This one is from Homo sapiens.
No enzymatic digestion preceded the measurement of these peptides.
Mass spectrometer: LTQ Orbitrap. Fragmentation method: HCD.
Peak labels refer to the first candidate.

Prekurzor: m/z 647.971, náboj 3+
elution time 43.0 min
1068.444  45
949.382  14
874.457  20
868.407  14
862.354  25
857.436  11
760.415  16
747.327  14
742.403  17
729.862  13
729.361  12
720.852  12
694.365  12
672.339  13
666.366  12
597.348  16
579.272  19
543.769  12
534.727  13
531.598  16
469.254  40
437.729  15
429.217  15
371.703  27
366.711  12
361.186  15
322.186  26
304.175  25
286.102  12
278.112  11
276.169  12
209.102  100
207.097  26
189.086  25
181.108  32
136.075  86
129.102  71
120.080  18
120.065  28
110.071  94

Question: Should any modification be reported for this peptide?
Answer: No modification to report.

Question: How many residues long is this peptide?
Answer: 16 residues long.

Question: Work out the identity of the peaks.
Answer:
110.071 → immonium H
120.065 → y1
120.080 → immonium F
136.075 → immonium Y
181.108 → a2
189.086 → y2-18
207.097 → y2
209.102 → b2
276.169 → internal-FK
278.112 → internal-YN
304.175 → b3-18
322.186 → b3
371.703 → b6-18^2+
429.217 → b7-17^2+
437.729 → b7^2+
469.254 → b4
534.727 → y9^2+
543.769 → b9^2+
597.348 → b5
672.339 → b11^2+
720.852 → b12-17^2+
729.361 → b12^2+
729.862 → b12^2+ iso1
742.403 → b6-18
747.327 → internal-PDEKNY
760.415 → b6
868.407 → b14^2+
874.457 → b7
1068.444 → y9

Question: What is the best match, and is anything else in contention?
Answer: HALFKYNPDEKNYDST
Assignment confidence: 0.99
Other possibilities: none in contention

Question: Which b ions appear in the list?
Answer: b2, b3, b4, b5, b6, b7, b9, b11, b12 and b14.

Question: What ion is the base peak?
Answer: It is b2 at m/z 209.102: the first 2 residues (HA), charge 1+.

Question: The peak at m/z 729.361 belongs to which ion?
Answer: m/z 729.361 represents b12^2+, namely the first 12 residues (HALFKYNPDEKN), charge 2+.